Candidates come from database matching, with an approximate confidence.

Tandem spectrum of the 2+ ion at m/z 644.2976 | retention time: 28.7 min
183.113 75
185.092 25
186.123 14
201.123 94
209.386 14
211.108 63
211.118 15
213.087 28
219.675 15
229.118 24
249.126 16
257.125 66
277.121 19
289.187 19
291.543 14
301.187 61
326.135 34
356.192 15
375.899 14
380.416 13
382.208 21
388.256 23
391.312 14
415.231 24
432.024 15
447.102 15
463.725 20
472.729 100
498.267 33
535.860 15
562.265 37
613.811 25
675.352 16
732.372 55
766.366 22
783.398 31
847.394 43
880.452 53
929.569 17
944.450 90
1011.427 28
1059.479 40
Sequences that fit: {"EVDPDGIM(+15.99)NPGK": 0.99}
Elemental formula: C53H86N14O21S; Theoretical neutral mass: 1286.5813 Da; Precursor mass error: -0.5 ppm; Matched intensity: 64%; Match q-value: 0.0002; Source protein: Oxidoreductase, FAD-binding (CT1139, Q8KDB5); Protein positions: 667-678; Order not fixed by the main ion series: E1-V2, P10-K12
Marked peaks: 472.729 = y9++; 201.123 = a2; 944.450 = y9; 211.108 = b2-H2O; 301.187 = y3; 732.372 = y7; 880.452 = y9-CH4SO; 847.394 = y8; 1059.479 = y10; 562.265 = y5; 326.135 = b3-H2O; 498.267 = y5-CH4SO; 783.398 = y8-CH4SO; 213.087 = internal DP; 185.092 = internal DP-CO; 415.231 = y4; 229.118 = b2; 463.725 = y9-H2O++; 675.352 = y6; 186.123 = y2-H2O

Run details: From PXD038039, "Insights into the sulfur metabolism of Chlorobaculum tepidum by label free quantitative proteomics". The biological source of the sample is Chlorobaculum tepidum TLS. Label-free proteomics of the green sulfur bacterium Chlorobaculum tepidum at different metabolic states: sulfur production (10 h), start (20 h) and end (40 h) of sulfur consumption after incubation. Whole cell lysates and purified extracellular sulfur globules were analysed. Experimental condition: material: extracellular sulfur globules; time: 20 hours post incubation. The proteins were cleaved with trypsin. Fragmentation was done with HCD.